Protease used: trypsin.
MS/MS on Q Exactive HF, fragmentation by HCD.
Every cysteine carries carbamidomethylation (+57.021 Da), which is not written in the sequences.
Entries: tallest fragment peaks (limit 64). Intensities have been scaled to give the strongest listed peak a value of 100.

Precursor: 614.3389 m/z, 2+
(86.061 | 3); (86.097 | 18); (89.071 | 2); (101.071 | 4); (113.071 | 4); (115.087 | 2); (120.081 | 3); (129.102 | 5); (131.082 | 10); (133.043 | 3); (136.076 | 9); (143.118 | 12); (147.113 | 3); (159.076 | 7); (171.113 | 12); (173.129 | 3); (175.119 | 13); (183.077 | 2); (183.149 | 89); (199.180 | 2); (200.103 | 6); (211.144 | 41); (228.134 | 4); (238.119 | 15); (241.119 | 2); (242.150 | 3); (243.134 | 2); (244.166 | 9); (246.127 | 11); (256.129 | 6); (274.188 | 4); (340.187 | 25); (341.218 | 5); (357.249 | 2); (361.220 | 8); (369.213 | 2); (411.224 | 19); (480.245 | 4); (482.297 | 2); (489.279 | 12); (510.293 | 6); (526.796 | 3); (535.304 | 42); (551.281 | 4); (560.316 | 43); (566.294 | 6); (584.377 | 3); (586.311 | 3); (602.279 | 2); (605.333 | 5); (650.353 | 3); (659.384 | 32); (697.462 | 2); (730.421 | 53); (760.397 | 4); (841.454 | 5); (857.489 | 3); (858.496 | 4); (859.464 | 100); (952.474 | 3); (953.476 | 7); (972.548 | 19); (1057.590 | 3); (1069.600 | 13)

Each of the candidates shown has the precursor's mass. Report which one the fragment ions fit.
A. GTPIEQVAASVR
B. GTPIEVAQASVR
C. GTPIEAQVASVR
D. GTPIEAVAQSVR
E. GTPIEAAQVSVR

Final answer: D, GTPIEAVAQSVR.

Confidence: firm
Peak identities: {"y1": 175.119, "y2": 274.188, "y3": 361.220, "y4": 489.279, "y5": 560.316, "y6": 659.384, "y7": 730.421, "y8": 859.464, "y9": 972.548, "y10": 1069.600, "y10^2": 535.304, "b2": 159.076, "b3": 256.129, "b4": 369.213, "y8-18": 841.454, "y10-17^2": 526.796, "b3-18": 238.119, "b5-18": 480.245, "b6-18": 551.281, "b7-18": 650.353, "a2": 131.082, "a3": 228.134, "a4": 341.218, "prec-18^2": 605.333, "internal-AV-28": 143.118, "internal-AV": 171.113, "internal-PI-28": 183.149, "internal-AQ": 200.103, "internal-PI": 211.144, "internal-AVA": 242.150, "internal-IE": 243.134, "internal-PIE": 340.187, "internal-PIEA": 411.224, "internal-PIEAV": 510.293, "Imm-L/I": 86.097, "Imm-Q": 101.071}